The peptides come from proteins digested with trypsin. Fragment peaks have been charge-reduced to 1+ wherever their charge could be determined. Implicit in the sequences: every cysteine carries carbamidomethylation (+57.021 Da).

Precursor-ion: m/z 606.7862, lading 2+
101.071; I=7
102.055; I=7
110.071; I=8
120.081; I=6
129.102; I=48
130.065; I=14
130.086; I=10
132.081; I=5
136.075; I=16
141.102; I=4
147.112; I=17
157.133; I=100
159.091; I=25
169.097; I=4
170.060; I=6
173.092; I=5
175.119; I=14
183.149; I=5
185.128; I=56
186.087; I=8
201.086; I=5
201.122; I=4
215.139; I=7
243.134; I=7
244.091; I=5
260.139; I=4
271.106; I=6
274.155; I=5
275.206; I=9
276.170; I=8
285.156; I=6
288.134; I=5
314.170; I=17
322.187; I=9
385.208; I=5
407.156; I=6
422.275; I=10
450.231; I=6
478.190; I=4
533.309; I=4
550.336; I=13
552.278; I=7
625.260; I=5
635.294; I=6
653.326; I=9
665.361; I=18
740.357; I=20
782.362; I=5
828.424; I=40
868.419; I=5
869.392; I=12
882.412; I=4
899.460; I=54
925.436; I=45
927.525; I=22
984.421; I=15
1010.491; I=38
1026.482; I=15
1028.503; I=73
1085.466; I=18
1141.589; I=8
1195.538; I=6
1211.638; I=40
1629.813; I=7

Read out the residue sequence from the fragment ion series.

Precursor at m/z 606.7862 and 2+, hence neutral mass 1211.558 Da.

Here is the y series, read from the C-terminus and starting from water plus a proton (19.018):
y1 175.119: +156.101 = R
y2 322.187: +147.068 = F
y4 552.278: +230.091 = a gap (could be E + T, or M + V, in either order)
y5 653.326: +101.048 = T
y6 740.357: +87.031 = S
y7 868.419: +128.062 = Q
y8 925.436: +57.017 = G
y9 1026.482: +101.046 = T
Spacing between the final y ion and MH+: 186.08 = W

Putting the steps together: WTGQST<230.091>FR. This is not a full sequence.

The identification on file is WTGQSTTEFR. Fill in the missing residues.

TE weighs 230.090, for the gap of 230.091.
The whole peptide comes to 1211.557 Da, against 1211.558 measured.

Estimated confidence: almost certain, 99%
Ion assignments: 101.07 imm Q, 102.06 imm E, 120.08 imm F, 159.09 imm W, 175.12 y(1), 260.14 a(2), 288.13 b(2), 322.19 y(2), 552.28 y(4), 653.33 y(5), 740.36 y(6), 868.42 y(7), 925.44 y(8), 1026.48 y(9)